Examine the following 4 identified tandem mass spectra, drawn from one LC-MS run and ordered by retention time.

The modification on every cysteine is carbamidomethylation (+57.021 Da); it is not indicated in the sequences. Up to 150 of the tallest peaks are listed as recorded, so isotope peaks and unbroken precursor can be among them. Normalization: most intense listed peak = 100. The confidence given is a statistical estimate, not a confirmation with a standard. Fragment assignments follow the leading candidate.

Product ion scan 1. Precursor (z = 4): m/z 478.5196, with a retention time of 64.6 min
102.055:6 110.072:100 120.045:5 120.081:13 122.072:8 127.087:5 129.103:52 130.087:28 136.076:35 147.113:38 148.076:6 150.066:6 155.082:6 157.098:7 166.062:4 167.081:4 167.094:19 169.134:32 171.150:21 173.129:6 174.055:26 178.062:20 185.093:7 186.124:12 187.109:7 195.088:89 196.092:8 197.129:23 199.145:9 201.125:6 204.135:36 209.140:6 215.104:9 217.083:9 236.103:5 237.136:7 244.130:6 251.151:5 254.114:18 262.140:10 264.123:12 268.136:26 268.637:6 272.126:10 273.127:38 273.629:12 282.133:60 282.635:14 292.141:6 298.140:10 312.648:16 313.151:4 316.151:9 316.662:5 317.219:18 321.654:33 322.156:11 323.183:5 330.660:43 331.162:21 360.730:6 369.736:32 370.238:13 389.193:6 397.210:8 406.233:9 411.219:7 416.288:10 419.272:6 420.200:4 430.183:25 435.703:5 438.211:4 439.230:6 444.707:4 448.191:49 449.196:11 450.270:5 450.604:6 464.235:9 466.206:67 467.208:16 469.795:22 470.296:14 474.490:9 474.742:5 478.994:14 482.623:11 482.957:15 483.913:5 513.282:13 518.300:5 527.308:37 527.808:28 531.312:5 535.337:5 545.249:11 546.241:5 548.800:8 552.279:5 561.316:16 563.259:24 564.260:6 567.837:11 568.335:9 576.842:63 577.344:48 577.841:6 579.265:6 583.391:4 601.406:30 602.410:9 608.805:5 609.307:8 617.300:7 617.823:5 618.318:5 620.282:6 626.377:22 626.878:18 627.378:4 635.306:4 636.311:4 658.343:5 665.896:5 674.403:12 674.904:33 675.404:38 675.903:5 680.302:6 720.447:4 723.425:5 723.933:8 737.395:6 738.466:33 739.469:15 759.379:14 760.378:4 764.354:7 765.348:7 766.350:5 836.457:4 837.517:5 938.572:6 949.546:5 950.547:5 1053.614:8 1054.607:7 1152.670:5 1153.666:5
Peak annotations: 147.113: y1 +K; 204.135: y2 +G; 317.219: y3 +L; 416.288: y4 +V; 601.406: y6 +GK; 738.466: y7 +H; 369.736: y7^2; 419.272: y8^2 +V; 938.572: y9 +T; 469.795: y9^2; 1053.614: y10 +D; 527.308: y10^2; 1152.670: y11 +V; 576.842: y11^2; 626.377: y12^2 +V; 674.904: y13^2 +P; 450.270: y13^3; 723.425: y14^2 +P; 482.623: y14^3; 195.088: b2 +GH; 292.141: b3 +P; 466.206: b5 +SS; 563.259: b6 +P; 282.133: b6^2; 330.660: b7^2 +P; 759.379: b8 +V; 129.103: y1-H2O; 130.087: y1-NH3; 186.124: y2-H2O; 187.109: y2-NH3; 518.300: y10-H2O^2; 567.837: y11-H2O^2; 665.896: y13-H2O^2; 448.191: b5-H2O; 545.249: b6-H2O; 273.127: b6-H2O^2; 321.654: b7-H2O^2; 167.094: a2; 438.211: a5; 157.098: internal PS-CO; 167.081: internal PS-H2O; 169.134: internal PV-CO; 171.150: internal VV-CO; 173.129: internal TV-CO; 185.093: internal PS; 197.129: internal PV; 199.145: internal VV; 201.125: internal TV; 209.140: internal VH-CO; 215.104: internal VD; 217.083: internal DT; 237.136: internal VH; 254.114: internal PSS-H2O; 272.126: internal PSS; 298.140: internal VDT-H2O; 316.151: internal VDT; 323.183: internal HGK; 110.072: immonium H; 196.092: b2 isotope; 273.629: b6-H2O^2 isotope; 282.635: b6^2 isotope; 322.156: b7-H2O^2 isotope; 331.162: b7^2 isotope; 370.238: y7^2 isotope; 449.196: b5-H2O isotope; 450.604: y13^3 isotope; 467.208: b5 isotope; 470.296: y9^2 isotope; 482.957: y14^3 isotope; 527.808: y10^2 isotope; 564.260: b6 isotope; 568.335: y11-H2O^2 isotope; 577.344: y11^2 isotope; 577.841: y11^2 2nd isotope; 602.410: y6 isotope; 626.878: y12^2 isotope; 627.378: y12^2 2nd isotope; 675.404: y13^2 isotope; 675.903: y13^2 2nd isotope; 723.933: y14^2 isotope; 739.469: y7 isotope; 760.378: b8 isotope; 1153.666: y11 isotope
Top candidate: GHPSSPPVVDTVHGKVLGK
Certainty: very strong
Runners-up: none in contention
Theoretical neutral mass: 1910.0374 Da
Error: +6.2 ppm
Backbone bonds with an ion: 15 of 18
Residues whose order the peaks leave open: G1-H2, G14-K15

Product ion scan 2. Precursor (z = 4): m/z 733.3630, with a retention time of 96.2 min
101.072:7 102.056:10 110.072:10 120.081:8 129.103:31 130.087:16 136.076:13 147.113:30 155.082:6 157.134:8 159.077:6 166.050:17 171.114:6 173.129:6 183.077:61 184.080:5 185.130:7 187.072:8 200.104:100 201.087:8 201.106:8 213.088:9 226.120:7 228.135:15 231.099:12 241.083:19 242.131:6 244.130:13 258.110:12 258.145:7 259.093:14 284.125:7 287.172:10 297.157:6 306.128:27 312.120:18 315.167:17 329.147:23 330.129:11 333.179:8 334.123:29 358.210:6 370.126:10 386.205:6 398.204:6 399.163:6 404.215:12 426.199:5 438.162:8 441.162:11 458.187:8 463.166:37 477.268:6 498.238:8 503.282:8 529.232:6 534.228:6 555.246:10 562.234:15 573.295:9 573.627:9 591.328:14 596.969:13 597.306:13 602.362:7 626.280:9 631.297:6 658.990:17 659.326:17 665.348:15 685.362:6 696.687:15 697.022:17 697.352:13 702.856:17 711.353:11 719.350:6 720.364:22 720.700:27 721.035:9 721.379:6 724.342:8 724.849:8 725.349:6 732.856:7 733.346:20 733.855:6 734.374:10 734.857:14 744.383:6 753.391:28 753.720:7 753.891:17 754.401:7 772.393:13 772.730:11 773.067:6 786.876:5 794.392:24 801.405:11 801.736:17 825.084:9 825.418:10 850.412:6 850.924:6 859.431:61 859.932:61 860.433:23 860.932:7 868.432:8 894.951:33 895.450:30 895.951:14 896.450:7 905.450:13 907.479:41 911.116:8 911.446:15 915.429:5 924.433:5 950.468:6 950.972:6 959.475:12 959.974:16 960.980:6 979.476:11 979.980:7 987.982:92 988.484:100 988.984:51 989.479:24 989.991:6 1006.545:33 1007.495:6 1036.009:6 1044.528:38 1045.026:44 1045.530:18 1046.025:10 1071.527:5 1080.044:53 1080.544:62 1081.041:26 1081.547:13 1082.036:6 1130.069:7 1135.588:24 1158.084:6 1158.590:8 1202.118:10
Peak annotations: 147.113: y1 +K; 753.391: y13^2; 859.431: y15^2 +PD; 573.295: y15^3; 894.951: y16^2 +A; 596.969: y16^3; 959.475: y17^2 +E; 987.982: y18^2 +G; 658.990: y18^3; 1044.528: y19^2 +L; 696.687: y19^3; 1080.044: y20^2 +A; 720.364: y20^3; 1158.084: y22^2 +GV; 772.393: y22^3; 801.405: y23^3 +S; 825.084: y24^3 +A; 911.116: y26^3 +EE; 200.104: b2 +AQ; 329.147: b3 +E; 458.187: b4 +E; 529.232: b5 +A; 129.103: y1-H2O; 130.087: y1-NH3; 258.145: y2-NH3; 744.383: y13-H2O^2; 850.924: y15-NH3^2; 950.468: y17-H2O^2; 979.476: y18-NH3^2; 1036.009: y19-NH3^2; 183.077: b2-NH3; 312.120: b3-NH3; 441.162: b4-NH3; 157.134: internal AL-CO; 159.077: internal AS; 171.114: internal VA; 185.130: internal AL; 187.072: internal GE; 201.087: internal EA; 213.088: internal PD; 226.120: internal SGV-H2O; 228.135: internal GVA; 231.099: internal EE-CO; 241.083: internal EE-H2O; 244.130: internal SGV; 258.110: internal QE; 259.093: internal EE; 284.125: internal APD; 315.167: internal ASGV; 330.129: internal EEA; 101.072: immonium Q; 102.056: immonium E; 110.072: immonium H; 136.076: immonium Y; 184.080: b2-NH3 isotope; 201.106: b2 isotope; 573.627: y15^3 isotope; 597.306: y16^3 isotope; 659.326: y18^3 isotope; 697.022: y19^3 isotope; 697.352: y19^3 2nd isotope; 720.700: y20^3 isotope; 721.035: y20^3 2nd isotope; 753.891: y13^2 isotope; 772.730: y22^3 isotope; 773.067: y22^3 2nd isotope; 801.736: y23^3 isotope; 825.418: y24^3 isotope; 859.932: y15^2 isotope; 860.433: y15^2 2nd isotope; 860.932: y15^2 3rd isotope; 895.450: y16^2 isotope; 895.951: y16^2 2nd isotope; 896.450: y16^2 3rd isotope; 911.446: y26^3 isotope; 950.972: y17-H2O^2 isotope; 959.974: y17^2 isotope; 979.980: y18-NH3^2 isotope; 988.484: y18^2 isotope; 988.984: y18^2 2nd isotope; 989.479: y18^2 3rd isotope; 1045.026: y19^2 isotope; 1045.530: y19^2 2nd isotope; 1046.025: y19^2 3rd isotope; 1080.544: y20^2 isotope; 1081.041: y20^2 2nd isotope; 1081.547: y20^2 3rd isotope; 1158.590: y22^2 isotope
Top candidate: AQEEASGVALGEAPDHSYESLRVTSAQK
Certainty: strong
Runners-up: none in contention
Theoretical neutral mass: 2929.4054 Da
Error: +6.0 ppm
Backbone bonds with an ion: 13 of 27
Residues whose order the peaks leave open: A1-Q2, G7-V8, P14-D15, H16-Q27

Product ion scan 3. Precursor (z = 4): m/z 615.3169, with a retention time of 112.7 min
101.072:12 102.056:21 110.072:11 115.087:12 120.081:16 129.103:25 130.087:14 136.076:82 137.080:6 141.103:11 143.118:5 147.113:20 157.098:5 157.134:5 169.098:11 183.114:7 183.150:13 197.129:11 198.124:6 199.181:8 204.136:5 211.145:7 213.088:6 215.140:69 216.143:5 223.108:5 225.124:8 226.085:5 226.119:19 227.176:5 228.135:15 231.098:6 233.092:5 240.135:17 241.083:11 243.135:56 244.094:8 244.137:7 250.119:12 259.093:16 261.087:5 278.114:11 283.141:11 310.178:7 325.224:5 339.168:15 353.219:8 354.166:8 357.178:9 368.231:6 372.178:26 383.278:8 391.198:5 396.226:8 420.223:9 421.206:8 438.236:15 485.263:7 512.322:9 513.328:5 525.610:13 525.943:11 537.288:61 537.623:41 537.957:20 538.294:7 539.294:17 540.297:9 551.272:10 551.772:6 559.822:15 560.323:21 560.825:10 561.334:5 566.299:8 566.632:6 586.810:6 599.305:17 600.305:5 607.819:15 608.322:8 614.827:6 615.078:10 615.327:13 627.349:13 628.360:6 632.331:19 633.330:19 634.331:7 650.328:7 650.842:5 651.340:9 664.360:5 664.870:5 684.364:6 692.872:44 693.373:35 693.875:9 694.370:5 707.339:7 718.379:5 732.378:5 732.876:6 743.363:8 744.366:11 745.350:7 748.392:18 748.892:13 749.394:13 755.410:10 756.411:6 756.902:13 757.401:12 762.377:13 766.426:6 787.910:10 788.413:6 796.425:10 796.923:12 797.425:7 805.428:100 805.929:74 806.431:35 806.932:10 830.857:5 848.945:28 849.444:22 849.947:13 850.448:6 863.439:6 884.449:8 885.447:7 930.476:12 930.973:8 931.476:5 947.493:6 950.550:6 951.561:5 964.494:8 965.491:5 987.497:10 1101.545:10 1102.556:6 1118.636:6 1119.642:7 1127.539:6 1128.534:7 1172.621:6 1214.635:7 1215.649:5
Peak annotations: 147.113: y1 +K; 310.178: y2 +Y; 438.236: y3 +Q; 707.339: y6 +GPD; 863.439: y7 +R; 964.494: y8 +T; 1101.545: y9 +H; 551.272: y9^2; 1214.635: y10 +L; 607.819: y10^2; 664.360: y11^2 +I; 692.872: y12^2 +G; 756.902: y13^2 +Q; 805.428: y14^2 +P; 537.288: y14^3; 848.945: y15^2 +S; 566.299: y15^3; 930.476: y16^2 +Y; 987.497: y17^2 +N; 243.135: b2 +IE; 372.178: b3 +E; 485.263: b4 +L; 599.305: b5 +N; 762.377: b6 +Y; 129.103: y1-H2O; 130.087: y1-NH3; 420.223: y3-H2O; 421.206: y3-NH3; 684.364: y12-NH3^2; 748.392: y13-NH3^2; 796.425: y14-H2O^2; 796.923: y14-NH3^2; 225.124: b2-H2O; 745.350: b6-NH3; 215.140: a2; 198.124: internal PQ-CO; 199.181: internal IL-CO; 213.088: internal PD; 226.119: internal PQ; 227.176: internal IL; 228.135: internal LN; 231.098: internal EE-CO; 241.083: internal EE-H2O; 244.094: internal DQ; 250.119: internal NY-CO; 259.093: internal EE; 278.114: internal NY; 283.141: internal PQG; 339.168: internal ELN-H2O; 357.178: internal ELN; 391.198: internal LNY; 396.226: internal PQGI; 101.072: immonium Q; 102.056: immonium E; 110.072: immonium H; 136.076: immonium Y; 137.080: immonium Y isotope; 216.143: a2 isotope; 244.137: b2 isotope; 537.623: y14^3 isotope; 537.957: y14^3 2nd isotope; 538.294: y14^3 3rd isotope; 551.772: y9^2 isotope; 566.632: y15^3 isotope; 600.305: b5 isotope; 608.322: y10^2 isotope; 693.373: y12^2 isotope; 693.875: y12^2 2nd isotope; 748.892: y13-NH3^2 isotope; 749.394: y13-NH3^2 2nd isotope; 757.401: y13^2 isotope; 797.425: y14-NH3^2 isotope; 805.929: y14^2 isotope; 806.431: y14^2 2nd isotope; 806.932: y14^2 3rd isotope; 849.444: y15^2 isotope; 849.947: y15^2 2nd isotope; 850.448: y15^2 3rd isotope; 930.973: y16^2 isotope; 931.476: y16^2 2nd isotope; 965.491: y8 isotope; 1102.556: y9 isotope
Top candidate: IEELNYSPQGILHTRGPDQYK
Certainty: very strong
Runners-up: none in contention
Theoretical neutral mass: 2457.2288 Da
Error: +3.9 ppm
Backbone bonds with an ion: 17 of 20
Residues whose order the peaks leave open: I1-E2, G16-D18

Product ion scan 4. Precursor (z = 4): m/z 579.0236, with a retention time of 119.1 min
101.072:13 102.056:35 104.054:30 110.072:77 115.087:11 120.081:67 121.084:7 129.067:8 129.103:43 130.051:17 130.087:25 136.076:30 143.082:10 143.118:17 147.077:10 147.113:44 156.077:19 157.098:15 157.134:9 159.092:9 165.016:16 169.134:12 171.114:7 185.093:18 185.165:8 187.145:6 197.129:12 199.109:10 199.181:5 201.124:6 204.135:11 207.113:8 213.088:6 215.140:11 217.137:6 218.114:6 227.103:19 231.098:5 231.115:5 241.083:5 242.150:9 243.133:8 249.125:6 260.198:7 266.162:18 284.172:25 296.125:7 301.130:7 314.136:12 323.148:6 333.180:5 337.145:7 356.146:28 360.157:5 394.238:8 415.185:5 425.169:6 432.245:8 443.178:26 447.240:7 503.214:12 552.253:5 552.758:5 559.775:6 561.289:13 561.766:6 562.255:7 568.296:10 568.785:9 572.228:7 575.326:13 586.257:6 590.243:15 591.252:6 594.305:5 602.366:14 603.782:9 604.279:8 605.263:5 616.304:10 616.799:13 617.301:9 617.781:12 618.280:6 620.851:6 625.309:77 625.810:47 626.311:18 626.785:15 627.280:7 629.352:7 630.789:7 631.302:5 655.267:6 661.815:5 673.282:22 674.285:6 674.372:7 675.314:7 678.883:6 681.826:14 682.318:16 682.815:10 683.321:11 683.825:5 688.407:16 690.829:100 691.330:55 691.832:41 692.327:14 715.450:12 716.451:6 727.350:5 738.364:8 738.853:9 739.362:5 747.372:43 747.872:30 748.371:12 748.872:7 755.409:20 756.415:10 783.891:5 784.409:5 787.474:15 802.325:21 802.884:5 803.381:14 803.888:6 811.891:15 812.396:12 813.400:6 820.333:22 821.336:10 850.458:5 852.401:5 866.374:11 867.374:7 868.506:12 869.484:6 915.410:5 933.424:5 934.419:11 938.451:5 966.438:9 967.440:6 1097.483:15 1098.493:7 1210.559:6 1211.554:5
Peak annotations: 147.113: y1 +K; 284.172: y2 +H; 447.240: y3 +Y; 594.305: y4 +F; 625.309: y9^2; 690.829: y10^2 +M; 747.372: y11^2 +I; 811.891: y12^2 +E; 185.093: b2 +SP; 314.136: b3 +E; 443.178: b4 +E; 590.243: b5 +F; 820.333: b7 +TE; 933.424: b8 +I; 129.103: y1-H2O; 130.087: y1-NH3; 266.162: y2-H2O; 559.775: y8-NH3^2; 616.304: y9-H2O^2; 616.799: y9-NH3^2; 681.826: y10-H2O^2; 682.318: y10-NH3^2; 738.364: y11-H2O^2; 738.853: y11-NH3^2; 802.884: y12-H2O^2; 803.381: y12-NH3^2; 296.125: b3-H2O; 425.169: b4-H2O; 673.282: b6-H2O; 802.325: b7-H2O; 915.410: b8-H2O; 157.098: a2; 415.185: a4; 562.255: a5; 199.109: internal PE-CO; 213.088: internal TE-H2O; 215.140: internal EI-CO; 227.103: internal PE; 231.098: internal TE; 231.115: internal FT-H2O; 243.133: internal EI; 249.125: internal FT; 301.130: internal YH; 356.146: internal PEE; 503.214: internal PEEF; 101.072: immonium Q; 102.056: immonium E; 104.054: immonium M; 110.072: immonium H; 120.081: immonium F; 136.076: immonium Y; 121.084: immonium F isotope; 591.252: b5 isotope; 617.301: y9-NH3^2 isotope; 625.810: y9^2 isotope; 626.311: y9^2 2nd isotope; 674.285: b6-H2O isotope; 682.815: y10-NH3^2 isotope; 683.321: y10-NH3^2 2nd isotope; 683.825: y10-NH3^2 3rd isotope; 691.330: y10^2 isotope; 691.832: y10^2 2nd isotope; 747.872: y11^2 isotope; 748.371: y11^2 2nd isotope; 748.872: y11^2 3rd isotope; 803.888: y12-NH3^2 isotope; 812.396: y12^2 isotope; 821.336: b7 isotope
Top candidate: SPEEFTEIMNQREQFYHK
Certainty: very strong
Runners-up: none in contention
Theoretical neutral mass: 2312.0532 Da
Error: +5.2 ppm
Backbone bonds with an ion: 12 of 17
Residues whose order the peaks leave open: S1-P2, N10-Q14

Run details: The sample originates from Homo sapiens. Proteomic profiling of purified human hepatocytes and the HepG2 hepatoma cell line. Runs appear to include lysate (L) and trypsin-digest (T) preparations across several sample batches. Recorded for this sample: method: Q Exactive, LC-MS/MS. Peptides were fragmented with HCD.